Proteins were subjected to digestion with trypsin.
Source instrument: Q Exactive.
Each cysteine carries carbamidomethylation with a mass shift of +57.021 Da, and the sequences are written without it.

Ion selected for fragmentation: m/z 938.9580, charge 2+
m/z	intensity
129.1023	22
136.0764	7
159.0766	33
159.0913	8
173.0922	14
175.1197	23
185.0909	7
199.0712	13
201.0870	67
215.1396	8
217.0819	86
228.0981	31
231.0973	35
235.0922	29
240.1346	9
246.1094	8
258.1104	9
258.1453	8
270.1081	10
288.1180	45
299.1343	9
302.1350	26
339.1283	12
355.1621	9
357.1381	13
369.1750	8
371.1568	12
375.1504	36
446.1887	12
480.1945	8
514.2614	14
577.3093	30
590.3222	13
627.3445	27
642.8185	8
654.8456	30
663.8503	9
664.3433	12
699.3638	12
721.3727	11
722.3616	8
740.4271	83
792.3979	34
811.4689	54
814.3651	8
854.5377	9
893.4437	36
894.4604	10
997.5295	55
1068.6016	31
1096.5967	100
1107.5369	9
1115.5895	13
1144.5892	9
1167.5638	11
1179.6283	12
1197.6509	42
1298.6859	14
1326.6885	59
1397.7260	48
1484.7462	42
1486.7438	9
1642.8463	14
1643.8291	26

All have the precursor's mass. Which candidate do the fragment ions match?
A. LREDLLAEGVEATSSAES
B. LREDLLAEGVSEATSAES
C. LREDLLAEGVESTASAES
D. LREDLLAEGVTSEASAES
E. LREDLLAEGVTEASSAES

Best fit: E
The matched b and y ions number 12 for A, 9 for B, 9 for C, 10 for D and 15 for E.

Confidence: 0.99
Ion assignments: 235.0922 (y2), 480.1945 (y5), 514.2614 (b4), 627.3445 (b5), 740.4271 (b6), 811.4689 (b7), 997.5295 (b9), 1096.5967 (b10), 1197.6509 (b11), 1326.6885 (b12), 663.8503 (b12^2), 1397.7260 (b13), 699.3638 (b13^2), 1484.7462 (b14), 1642.8463 (b16), 217.0819 (y2-H2O), 288.1180 (y3-H2O), 375.1504 (y4-H2O), 1179.6283 (b11-H2O), 590.3222 (b11-H2O^2), 654.8456 (b12-H2O^2), 1068.6016 (a10), 1298.6859 (a12), 159.0766 (internal AS), 173.0922 (internal AE-CO), 201.0870 (internal AE), 228.0981 (internal ASS-H2O), 231.0973 (internal TE), 240.1346 (internal GVT-H2O), 246.1094 (internal ASS), 258.1104 (internal AEG), 258.1453 (internal GVT), 302.1350 (internal TEA)